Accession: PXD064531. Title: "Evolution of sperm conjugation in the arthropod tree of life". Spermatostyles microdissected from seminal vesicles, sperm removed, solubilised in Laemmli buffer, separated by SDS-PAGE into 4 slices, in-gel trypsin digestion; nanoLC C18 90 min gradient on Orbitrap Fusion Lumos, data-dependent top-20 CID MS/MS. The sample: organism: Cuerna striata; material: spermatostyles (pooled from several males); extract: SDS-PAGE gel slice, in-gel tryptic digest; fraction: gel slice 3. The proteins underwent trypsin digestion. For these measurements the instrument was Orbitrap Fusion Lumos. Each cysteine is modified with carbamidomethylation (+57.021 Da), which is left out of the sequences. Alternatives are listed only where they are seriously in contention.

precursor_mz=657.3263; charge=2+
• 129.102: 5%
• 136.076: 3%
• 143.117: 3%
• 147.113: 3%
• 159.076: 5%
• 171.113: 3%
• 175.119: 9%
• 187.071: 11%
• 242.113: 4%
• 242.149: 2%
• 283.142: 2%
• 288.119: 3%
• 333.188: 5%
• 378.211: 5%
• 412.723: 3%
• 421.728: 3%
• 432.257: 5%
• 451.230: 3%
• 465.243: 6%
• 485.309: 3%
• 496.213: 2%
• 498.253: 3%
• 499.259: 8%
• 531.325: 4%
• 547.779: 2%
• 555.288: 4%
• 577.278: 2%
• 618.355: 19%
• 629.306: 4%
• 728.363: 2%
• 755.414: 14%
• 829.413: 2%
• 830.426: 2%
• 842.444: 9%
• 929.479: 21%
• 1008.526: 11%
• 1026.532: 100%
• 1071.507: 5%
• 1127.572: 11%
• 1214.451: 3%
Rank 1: DATPSSHSVVSAR
Probability correct: 0.99
Not ruled out: -
Mods: none; Molecular formula: C53H88N18O21; Mass error: +0.7 ppm; Matched intensity: 80%; Source protein: Programmed cell death protein 4 (g.15181, A0A1B6FUN2); Order not fixed by the main ion series: D1-A2, S11-A12
Ions assigned:
175.119 y_1
333.188 y_3
432.257 y_4
531.325 y_5
618.355 y_6
755.414 y_7
378.211 y_7^2
842.444 y_8
421.728 y_8^2
929.479 y_9
465.243 y_9^2
1026.532 y_10
1127.572 y_11
187.071 b_2
288.119 b_3
412.723 y_8-H2O^2
1008.526 y_10-H2O
555.288 y_11-H2O^2
159.076 a_2
496.213 internal-PSSHS